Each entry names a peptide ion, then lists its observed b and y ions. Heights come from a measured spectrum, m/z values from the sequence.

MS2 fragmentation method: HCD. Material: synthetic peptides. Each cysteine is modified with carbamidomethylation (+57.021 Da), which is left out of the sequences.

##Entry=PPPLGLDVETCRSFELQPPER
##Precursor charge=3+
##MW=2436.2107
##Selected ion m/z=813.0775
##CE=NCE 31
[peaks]
175.12[12] [y1]
195.11[15] [b2]
498.27[15] [y4]
626.33[8] [y5]
739.41[4] [y6]
760.37[10] [y12(2+)]
824.89[6] [y13(2+)]
874.43[31] [y14(2+)]
931.94[15] [y15(2+)]
970.48[2] [b17(2+)]
988.48[10] [y16(2+)]
1016.99[46] [y17(2+)]
1019.01[2] [b18(2+)]
1073.53[23] [y18(2+)]
1102.55[2] [y9]
1122.06[100] [y19(2+)]
1170.59[27] [y20(2+)]
END

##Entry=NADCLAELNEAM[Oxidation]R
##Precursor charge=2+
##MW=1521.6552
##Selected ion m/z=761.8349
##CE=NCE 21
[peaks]
175.12[13] [y1]
186.09[28] [b2]
301.11[13] [b3]
322.15[11] [y2]
393.19[21] [y3]
461.14[23] [b4]
522.23[19] [y4]
574.23[38] [b5]
611.78[11] [y10(2+)]
636.28[66] [y5]
645.27[32] [b6]
669.29[19] [y11(2+)]
704.81[4] [y12(2+)]
749.36[60] [y6]
774.31[23] [b7]
878.40[77] [y7]
887.39[21] [b8]
949.44[100] [y8]
1001.44[6] [b9]
1062.52[30] [y9]
1130.48[9] [b10]
1201.52[2] [b11]
1222.56[19] [y10]
1337.58[17] [y11]
1348.55[4] [b12]
END

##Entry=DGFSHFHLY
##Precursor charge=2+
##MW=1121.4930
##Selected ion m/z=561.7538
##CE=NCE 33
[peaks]
173.06[11] [b2]
182.08[100] [y1]
295.17[65] [y2]
320.12[12] [b3]
358.68[13] [y5(2+)]
402.20[18] [y6(2+)]
407.16[4] [b4]
414.67[66] [b7(2+)]
432.22[25] [y3]
471.22[21] [b8(2+)]
475.73[13] [y7(2+)]
504.24[22] [y8(2+)]
544.22[16] [b5]
579.29[19] [y4]
691.28[40] [b6]
716.35[26] [y5]
803.38[34] [y6]
828.34[91] [b7]
950.45[6] [y7]
END

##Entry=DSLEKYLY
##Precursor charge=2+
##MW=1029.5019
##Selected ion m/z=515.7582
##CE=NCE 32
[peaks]
182.08[100] [y1]
203.07[21] [b2]
295.17[13] [y2]
316.15[6] [b3]
414.73[4] [y6(2+)]
445.19[17] [b4]
458.23[2] [y3]
573.29[9] [b5]
586.32[18] [y4]
715.37[28] [y5]
736.35[46] [b6]
828.45[14] [y6]
849.44[21] [b7]
END

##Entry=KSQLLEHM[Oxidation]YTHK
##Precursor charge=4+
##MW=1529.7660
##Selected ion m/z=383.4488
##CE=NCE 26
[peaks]
147.11[32] [y1]
172.60[4] [b3(2+)]
216.13[18] [b2]
278.13[7] [y6(3+)]
284.17[21] [y2]
344.19[61] [b3]
348.16[4] [y5(2+)]
350.21[7] [b6(2+)]
358.84[7] [y8(3+)]
385.22[9] [y3]
416.69[63] [y6(2+)]
418.73[4] [b7(2+)]
457.28[63] [b4]
462.23[5] [b11(3+)]
468.23[5] [y11(3+)]
481.21[72] [y7(2+)]
537.76[100] [y8(2+)]
548.28[19] [y4]
570.36[5] [b5]
594.30[30] [y9(2+)]
695.32[25] [y5]
832.38[11] [y6]
END

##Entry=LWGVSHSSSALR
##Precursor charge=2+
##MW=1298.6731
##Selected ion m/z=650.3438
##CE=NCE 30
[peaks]
175.12[27] [y1]
288.20[5] [y2]
300.17[35] [b2]
357.19[42] [b3]
379.20[9] [y7(2+)]
422.72[21] [y8(2+)]
472.25[13] [y9(2+)]
500.76[59] [y10(2+)]
543.29[5] [b5]
593.80[59] [y11(2+)]
620.34[47] [y6]
757.40[100] [y7]
767.38[3] [b7]
844.43[89] [y8]
943.50[9] [y9]
1000.52[94] [y10]
1125.57[11] [b11]
1186.60[4] [y11]
END

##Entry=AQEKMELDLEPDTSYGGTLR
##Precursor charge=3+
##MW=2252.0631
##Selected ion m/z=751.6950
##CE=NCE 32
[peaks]
175.12[8] [y1]
200.10[12] [b2]
229.12[5] [b4(2+)]
288.20[1] [y2]
329.15[5] [b3]
446.27[6] [y4]
457.24[2] [b4]
473.22[11] [b8(2+)]
503.29[32] [y5]
529.76[2] [b9(2+)]
533.76[39] [y10(2+)]
588.28[6] [b5]
666.36[30] [y6]
717.32[9] [b6]
753.39[30] [y7]
830.41[9] [b7]
854.44[46] [y8]
945.43[37] [b8]
969.46[26] [y9]
1058.52[9] [b9]
1066.52[100] [y10]
1187.56[10] [b10]
1195.56[4] [y11]
END

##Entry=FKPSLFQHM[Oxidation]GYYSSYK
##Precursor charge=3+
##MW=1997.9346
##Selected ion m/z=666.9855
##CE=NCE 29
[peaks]
147.11[7] [y1]
276.17[20] [b2]
310.18[4] [y2]
397.21[4] [y3]
484.24[4] [y4]
576.24[3] [y9(2+)]
647.30[4] [y5]
713.81[6] [y11(2+)]
770.35[7] [y12(2+)]
810.37[2] [y6]
813.87[8] [y13(2+)]
862.39[100] [y14(2+)]
867.39[8] [y7]
1014.42[4] [y8]
1151.48[8] [y9]
1279.54[2] [y10]
1426.61[2] [y11]
END

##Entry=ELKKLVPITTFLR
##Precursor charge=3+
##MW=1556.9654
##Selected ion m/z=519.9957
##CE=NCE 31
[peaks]
175.12[9] [y1]
243.13[2] [b2]
268.66[2] [y4(2+)]
288.20[7] [y2]
319.19[2] [y5(2+)]
404.77[2] [b7(2+)]
424.26[44] [y7(2+)]
435.27[16] [y3]
461.31[2] [b8(2+)]
499.32[1] [b4]
536.32[33] [y4]
612.41[4] [b5]
637.37[100] [y5]
658.43[3] [y11(2+)]
711.48[16] [b6]
750.45[18] [y6]
847.50[27] [y7]
921.61[1] [b8]
END

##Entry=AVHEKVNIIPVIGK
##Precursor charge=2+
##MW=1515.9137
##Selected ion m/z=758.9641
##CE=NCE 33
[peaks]
147.11[20] [y1]
171.11[3] [b2]
204.13[51] [y2]
308.17[43] [b3]
317.22[60] [y3]
416.29[7] [y4]
437.21[31] [b4]
446.26[8] [b8(2+)]
502.80[9] [b9(2+)]
513.34[100] [y5]
551.32[14] [b10(2+)]
565.31[14] [b5]
600.86[11] [b11(2+)]
626.42[9] [y6]
664.38[12] [b6]
673.91[23] [y12(2+)]
778.42[14] [b7]
853.55[11] [y8]
891.50[31] [b8]
952.62[11] [y9]
1004.59[45] [b9]
1080.71[16] [y10]
1200.71[12] [b11]
1209.76[9] [y11]
1313.79[4] [b12]
END

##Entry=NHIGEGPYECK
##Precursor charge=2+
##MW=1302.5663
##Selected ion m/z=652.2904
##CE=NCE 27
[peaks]
147.11[5] [y1]
252.11[100] [b2]
307.14[27] [y2]
365.19[49] [b3]
422.21[4] [b4]
436.19[5] [y3]
499.22[1] [b9(2+)]
551.26[9] [b5]
595.27[22] [y10(2+)]
608.28[5] [b6]
696.30[7] [y5]
753.32[24] [y6]
868.39[6] [b8]
882.37[8] [y7]
939.39[92] [y8]
997.44[13] [b9]
1052.47[64] [y9]
1157.47[3] [b10]
END